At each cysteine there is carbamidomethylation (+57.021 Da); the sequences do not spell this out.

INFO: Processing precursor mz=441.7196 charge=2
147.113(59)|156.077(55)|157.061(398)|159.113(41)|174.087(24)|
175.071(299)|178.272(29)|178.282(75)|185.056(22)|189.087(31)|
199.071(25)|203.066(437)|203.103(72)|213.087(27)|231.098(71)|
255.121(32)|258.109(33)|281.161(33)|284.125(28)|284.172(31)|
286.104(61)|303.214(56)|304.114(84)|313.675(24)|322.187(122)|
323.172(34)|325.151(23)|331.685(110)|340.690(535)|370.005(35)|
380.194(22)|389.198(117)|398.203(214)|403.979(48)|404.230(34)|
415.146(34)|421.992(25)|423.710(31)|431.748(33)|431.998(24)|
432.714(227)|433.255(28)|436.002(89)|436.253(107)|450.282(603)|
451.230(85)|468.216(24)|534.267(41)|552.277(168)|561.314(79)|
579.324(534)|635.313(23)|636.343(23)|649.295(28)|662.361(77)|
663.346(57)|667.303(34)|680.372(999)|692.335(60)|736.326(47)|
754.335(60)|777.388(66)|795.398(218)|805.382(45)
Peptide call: SDTEFRK (99%)
Mods: none
Theoretical neutral mass: 881.4243 Da
Precursor mass error: +0.4 ppm
Intensity explained: 72%
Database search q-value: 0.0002
Source protein: HAUS augmin-like complex subunit 6 (HAUS6, Q7Z4H7)
Location: 85-91
Precursor neutral mass: 881.425 Da
Residues whose order the peaks leave open: none
Annotation: y1 = 147.11 | y2 = 303.21 | y3 = 450.28 | y4 = 579.32 | y5 = 680.37 | y5++ = 340.69 | y6 = 795.40 | y6++ = 398.20 | b2 = 203.07 | b3 = 304.11 | b6 = 736.33 | y3-NH3 = 433.26 | y4-H2O = 561.31 | y4-H2O++ = 281.16 | y5-H2O = 662.36 | y5-NH3 = 663.35 | y5-H2O++ = 331.69 | y6-H2O = 777.39 | y6-H2O++ = 389.20 | b2-H2O = 185.06 | b3-H2O = 286.10 | b4-H2O = 415.15 | a2 = 175.07 | p-H2O++ = 432.71 | internal TE-CO = 203.10 | internal TE-H2O = 213.09 | internal TE = 231.10 | internal TEFR = 534.27

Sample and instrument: Organisms in this study: Homo sapiens and Mus musculus. The sample: genotype: JMJD5 wild type. The protein sample was treated with trypsin for digestion. The spectra come from Orbitrap Fusion Lumos, and fragmentation was by HCD.